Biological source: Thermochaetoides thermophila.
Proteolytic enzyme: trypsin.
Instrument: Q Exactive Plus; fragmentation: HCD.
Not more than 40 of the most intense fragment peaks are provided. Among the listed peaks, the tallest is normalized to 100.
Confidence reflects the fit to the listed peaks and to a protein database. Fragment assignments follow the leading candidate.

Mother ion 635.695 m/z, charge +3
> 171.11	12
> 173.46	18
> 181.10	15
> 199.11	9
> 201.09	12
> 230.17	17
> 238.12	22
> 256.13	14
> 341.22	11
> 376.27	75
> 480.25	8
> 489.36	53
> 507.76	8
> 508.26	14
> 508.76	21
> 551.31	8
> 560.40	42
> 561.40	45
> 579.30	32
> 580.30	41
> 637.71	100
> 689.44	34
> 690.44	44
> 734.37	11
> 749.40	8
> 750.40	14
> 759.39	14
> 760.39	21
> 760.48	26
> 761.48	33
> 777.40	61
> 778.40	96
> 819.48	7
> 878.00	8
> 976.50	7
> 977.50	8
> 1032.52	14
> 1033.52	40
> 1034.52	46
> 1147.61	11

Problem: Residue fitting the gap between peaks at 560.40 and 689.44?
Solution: The spacing comes out at 129.04. That corresponds to glutamate (E), residue mass 129.04.

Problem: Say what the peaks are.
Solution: {"376.27": "y(1) +K[TMT6plex]", "489.36": "y(2) +L", "560.40": "y(3) +A", "689.44": "y(4) +E", "760.48": "y(5) +A", "579.30": "b(3) +[TMT6plex]-GYE", "777.40": "b(5) +PT", "1032.52": "b(8) +PTG", "759.39": "b(5)-H2O", "551.31": "a(3)", "749.40": "a(5)", "238.12": "internal PTG-H2O", "256.13": "internal PTG", "230.17": "cleaved tag"}

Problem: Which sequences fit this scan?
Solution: [TMT6plex]-GYEPTPTGLAEALK[TMT6plex]
Confidence: very high, 99%
Not ruled out: none close

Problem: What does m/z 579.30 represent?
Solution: Identity of m/z 579.30: b(3) - the first 3 residues (GYE), charge 1+.

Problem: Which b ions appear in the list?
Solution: b3, b5 and b8.